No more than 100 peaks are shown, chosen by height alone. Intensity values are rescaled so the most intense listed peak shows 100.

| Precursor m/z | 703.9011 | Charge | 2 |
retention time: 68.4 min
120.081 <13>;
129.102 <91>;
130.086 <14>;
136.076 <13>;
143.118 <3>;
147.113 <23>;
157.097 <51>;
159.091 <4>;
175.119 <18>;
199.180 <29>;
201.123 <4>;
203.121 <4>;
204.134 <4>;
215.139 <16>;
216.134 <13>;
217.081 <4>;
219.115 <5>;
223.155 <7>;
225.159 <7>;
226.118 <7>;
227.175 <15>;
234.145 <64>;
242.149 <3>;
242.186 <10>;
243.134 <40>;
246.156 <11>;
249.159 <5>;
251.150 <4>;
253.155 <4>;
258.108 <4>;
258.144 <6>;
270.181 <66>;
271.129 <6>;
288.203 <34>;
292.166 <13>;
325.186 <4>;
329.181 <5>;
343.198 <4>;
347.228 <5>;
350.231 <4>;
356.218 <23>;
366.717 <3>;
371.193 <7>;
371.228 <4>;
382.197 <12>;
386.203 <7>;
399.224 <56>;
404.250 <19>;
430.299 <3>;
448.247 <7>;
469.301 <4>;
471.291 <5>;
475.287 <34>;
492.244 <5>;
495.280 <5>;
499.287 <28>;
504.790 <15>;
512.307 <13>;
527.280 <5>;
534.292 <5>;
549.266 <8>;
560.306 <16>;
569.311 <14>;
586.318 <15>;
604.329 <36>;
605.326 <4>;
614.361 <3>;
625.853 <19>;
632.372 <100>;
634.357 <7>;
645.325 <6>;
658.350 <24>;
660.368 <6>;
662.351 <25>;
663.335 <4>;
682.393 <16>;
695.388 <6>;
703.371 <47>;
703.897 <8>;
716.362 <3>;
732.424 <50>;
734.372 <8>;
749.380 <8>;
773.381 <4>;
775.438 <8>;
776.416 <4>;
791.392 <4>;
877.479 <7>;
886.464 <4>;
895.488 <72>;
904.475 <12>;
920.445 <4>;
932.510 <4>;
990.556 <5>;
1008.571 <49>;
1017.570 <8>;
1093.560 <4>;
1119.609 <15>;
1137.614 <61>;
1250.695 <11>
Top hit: [+43.0058]-LIELYKEAGISK (confidence 0.99)
Modifications: carbamylation on the N-terminus
Calculated mass: 1405.7817 Da
Error: +4.2 ppm
Explained intensity: 64%
From protein: Transaldolase (TALDO1, P37837)
Protein positions: 125-136
Observed mass: 1405.788 Da
Annotation:
* 129.102 = a1
* 130.086 = y1-NH3
* 136.076 = immonium Y
* 147.113 = y1
* 157.097 = b1
* 201.123 = internal IS
* 215.139 = internal IE-CO
* 216.134 = y2-H2O
* 234.145 = y2
* 242.149 = internal AGI
* 242.186 = a2
* 243.134 = internal IE
* 258.108 = internal EAG
* 258.144 = internal KE
* 270.181 = b2
* 292.166 = internal YK
* 329.181 = internal KEA
* 347.228 = y3
* 356.218 = internal IEL
* 366.717 = y7^2
* 371.193 = internal EAGI
* 371.228 = a3
* 386.203 = internal KEAG
* 399.224 = b3
* 404.250 = y4
* 448.247 = y8^2
* 475.287 = y5
* 492.244 = internal YKEA
* 504.790 = y9^2
* 512.307 = b4
* 534.292 = internal ELYK
* 560.306 = y10-H2O^2
* 569.311 = y10^2
* 586.318 = y6-H2O
* 604.329 = y6
* 625.853 = y11^2
* 695.388 = parent-NH3^2
* 703.897 = parent^2
* 732.424 = y7
* 877.479 = y8-H2O
* 895.488 = y8
* 932.510 = b7
* 990.556 = y9-H2O
* 1008.571 = y9
* 1119.609 = y10-H2O
* 1137.614 = y10
* 1250.695 = y11

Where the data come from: The sample comes from Homo sapiens. Experimental condition: clinical group: histologically normal; time: adult; material: natural killer cells; extract: basic reversed-phase peptide fractionation; method: basic reversed-phase fractionation, LTQ Orbitrap Elite; fraction: 21. The sample was digested using trypsin. The data were collected using HCD fragmentation.